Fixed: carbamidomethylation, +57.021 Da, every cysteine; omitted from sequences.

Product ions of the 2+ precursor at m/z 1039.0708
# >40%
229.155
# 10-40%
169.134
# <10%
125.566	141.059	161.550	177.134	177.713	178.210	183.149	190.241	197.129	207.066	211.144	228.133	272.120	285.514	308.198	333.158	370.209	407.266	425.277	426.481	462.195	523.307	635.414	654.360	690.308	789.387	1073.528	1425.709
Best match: FANEIDVGQVGVNVPIPVPL (confidence 0.90)
PTMs: none; Theoretical neutral mass: 2076.1255 Da; Precursor mass error: +0.7 ppm; Intensity explained: 81%; Cleavages seen: 8 of 19; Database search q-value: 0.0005; Neutral mass: 2076.127 Da
Peak labels: [(169.134, "int. VP-CO"), (197.129, "int. VP"), (211.144, "y(2)-H2O"), (228.133, "int. QV"), (229.155, "y(2)"), (308.198, "int. PIP"), (333.158, "b(3)"), (370.209, "int. VGVN"), (407.266, "y(4)-H2O"), (425.277, "y(4)"), (462.195, "b(4)"), (635.414, "y(6)"), (690.308, "b(6)"), (789.387, "b(7)"), (1073.528, "b(10)"), (1425.709, "b(14)-NH3")]

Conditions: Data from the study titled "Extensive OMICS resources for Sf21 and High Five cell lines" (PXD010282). Species in the dataset: Spodoptera frugiperda and Trichoplusia ni. Conditions of this sample: strain: High Five; material: cells; extract: tryptic peptides, high pH reversed-phase prefractionated; method: MaxQuant Andromeda peak list, HCD FTMS. The digesting enzyme was trypsin. The peak lists were processed by MaxQuant, which moves fragments of known charge to their 1+ m/z.